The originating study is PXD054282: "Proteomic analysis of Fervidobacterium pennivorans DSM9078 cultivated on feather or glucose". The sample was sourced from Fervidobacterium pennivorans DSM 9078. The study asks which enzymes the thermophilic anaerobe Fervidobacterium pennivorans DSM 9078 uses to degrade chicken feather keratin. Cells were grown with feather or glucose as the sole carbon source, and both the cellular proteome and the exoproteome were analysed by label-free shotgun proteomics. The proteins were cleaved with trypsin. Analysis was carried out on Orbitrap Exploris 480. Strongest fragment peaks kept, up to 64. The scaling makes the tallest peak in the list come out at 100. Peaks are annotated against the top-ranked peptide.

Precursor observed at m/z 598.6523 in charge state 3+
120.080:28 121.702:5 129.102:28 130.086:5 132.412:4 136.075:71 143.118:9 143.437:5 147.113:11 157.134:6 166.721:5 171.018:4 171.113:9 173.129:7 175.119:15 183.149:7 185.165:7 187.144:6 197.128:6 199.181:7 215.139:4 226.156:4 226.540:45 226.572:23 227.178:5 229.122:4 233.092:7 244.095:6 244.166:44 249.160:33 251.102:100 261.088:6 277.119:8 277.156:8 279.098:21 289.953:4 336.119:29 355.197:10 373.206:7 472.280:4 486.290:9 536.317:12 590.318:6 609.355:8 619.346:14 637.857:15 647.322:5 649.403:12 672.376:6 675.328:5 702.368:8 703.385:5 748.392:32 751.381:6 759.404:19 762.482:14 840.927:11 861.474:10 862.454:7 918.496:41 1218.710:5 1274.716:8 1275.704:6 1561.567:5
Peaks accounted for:
136.075	immonium Y
249.160	a2
120.080	immonium F
759.404	y13++
637.857	y11++
175.119	y1
762.482	y6
649.403	y5
536.317	y4
840.927	y14++
702.368	y12++
1274.716	y11
609.355	y10++
277.156	b2
Candidates, best first: {"LYNEGPDDKIITFLR": 0.99}
Monoisotopic mass: 1792.9359 Da | Precursor mass error: -0.5 ppm | Bond coverage: 9 of 14 | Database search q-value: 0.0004 | Protein: Glucose-6-phosphate isomerase (pgi, H9UDI4) | Species: Fervidobacterium pennivorans | Specificity: one end was not made by the enzyme | Residues whose order the peaks leave open: P6-K9, T12-L14